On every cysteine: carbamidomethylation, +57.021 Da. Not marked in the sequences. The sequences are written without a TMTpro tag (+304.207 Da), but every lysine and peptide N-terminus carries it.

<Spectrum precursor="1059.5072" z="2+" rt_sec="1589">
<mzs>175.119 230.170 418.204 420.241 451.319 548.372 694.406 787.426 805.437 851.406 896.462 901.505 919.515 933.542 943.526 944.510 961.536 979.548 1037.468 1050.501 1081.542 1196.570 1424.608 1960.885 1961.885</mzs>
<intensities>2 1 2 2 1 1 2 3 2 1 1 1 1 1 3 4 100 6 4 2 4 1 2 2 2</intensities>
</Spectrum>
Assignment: DTSENADGQSDENK
Conf.: 90%
Modifications: only the fixed ones
Elemental formula: C72[13C]14H138N20[15N]4O37
Theoretical neutral mass: 2117.0006 Da
Error: -0.3 ppm
Explained intensity: 13%
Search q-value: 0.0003
Taxon: Homo sapiens
Precursor neutral mass: 2117.000 Da
Order not fixed by the main ion series: T2-N5, G8-Q9, S10-D11, E12-N13
Assigned peaks: {"420.241": "b_1", "451.319": "y_1", "694.406": "y_3", "851.406": "b_5", "896.462": "y_5", "1037.468": "b_7", "1050.501": "prec-H2O^2+", "1081.542": "y_7", "1196.570": "y_8", "1424.608": "b_11"}

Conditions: The material is from Homo sapiens. Recorded for this sample: run type: fraction series; extract: Fe-NTA phosphopeptide enrichment; fraction: 7. Enzyme: trypsin. Fragment spectra were generated by HCD and measured on Orbitrap Ascend.